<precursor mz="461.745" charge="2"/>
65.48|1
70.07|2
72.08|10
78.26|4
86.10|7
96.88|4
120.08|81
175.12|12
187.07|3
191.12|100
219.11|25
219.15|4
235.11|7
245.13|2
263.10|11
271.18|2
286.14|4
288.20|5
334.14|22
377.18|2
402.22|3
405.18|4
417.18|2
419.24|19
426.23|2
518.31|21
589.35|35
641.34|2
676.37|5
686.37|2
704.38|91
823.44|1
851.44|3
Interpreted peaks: {"72.08": "imm V", "86.10": "imm L/I", "120.08": "imm F", "175.12": "y1+", "187.07": "internal-DA", "191.12": "a2+", "219.11": "b2+", "235.11": "internal-FD-CO", "245.13": "internal-ML", "263.10": "internal-FD", "271.18": "y2-NH3+", "286.14": "internal-DAV", "288.20": "y2+", "334.14": "b3+", "377.18": "a4+", "402.22": "y3-NH3+", "405.18": "b4+", "417.18": "internal-DAVM", "419.24": "y3+", "426.23": "y7++", "518.31": "y4+", "589.35": "y5+", "686.37": "y6-H2O+", "704.38": "y6+", "851.44": "y7+"}
Leading candidate: AFDAVMLR - firm
Mods: none
Molecular formula: C41H67N11O11S
Bond coverage: 7 of 7
Precursor neutral mass: 921.475 Da

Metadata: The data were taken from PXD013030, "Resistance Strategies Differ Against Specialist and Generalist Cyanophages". Sample details: organism: Synechococcus; treatment: cyanophage infection. The protease used was trypsin. Spectra were recorded on Q Exactive using HCD fragmentation.